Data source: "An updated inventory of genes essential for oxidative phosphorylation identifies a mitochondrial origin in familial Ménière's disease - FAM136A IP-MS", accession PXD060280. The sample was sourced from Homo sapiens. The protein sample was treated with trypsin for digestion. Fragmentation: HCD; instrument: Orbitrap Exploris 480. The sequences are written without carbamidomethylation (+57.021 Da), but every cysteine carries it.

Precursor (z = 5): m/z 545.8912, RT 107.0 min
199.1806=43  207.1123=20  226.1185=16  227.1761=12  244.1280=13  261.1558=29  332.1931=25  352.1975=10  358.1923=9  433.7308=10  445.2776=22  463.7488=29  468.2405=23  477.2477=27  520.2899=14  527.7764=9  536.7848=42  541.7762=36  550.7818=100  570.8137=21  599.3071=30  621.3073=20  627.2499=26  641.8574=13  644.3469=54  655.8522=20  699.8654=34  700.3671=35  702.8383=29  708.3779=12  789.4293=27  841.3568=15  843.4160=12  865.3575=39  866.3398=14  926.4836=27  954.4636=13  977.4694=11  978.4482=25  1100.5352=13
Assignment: LKEVQMHSFPLQFTLHCALLANK
Confidence: high
Other candidates: nothing close
PTMs: only the fixed ones | Molecular formula: C124H197N33O32S2 | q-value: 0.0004 | Organism: Homo sapiens | Residues whose order the peaks leave open: L1-H7, C17-L19, N22-K23
Annotation:
- 550.7818: b9^2
- 644.3469: y11^2
- 199.1806: internal LL-28
- 541.7762: b9-18^2
- 700.3671: y12-17^2 M+1
- 699.8654: y12-17^2
- 599.3071: b10^2
- 261.1558: y2
- 463.7488: y8^2
- 926.4836: y8
- 477.2477: b8^2
- 789.4293: y7
- 332.1931: y3
- 468.2405: b8-18^2
- 445.2776: y4
- 570.8137: y10^2
- 655.8522: b11^2
- 520.2899: y9^2
- 244.1280: y2-17
- 708.3779: y12^2
- 227.1761: internal LL
- 352.1975: internal TLH
- 433.7308: b7^2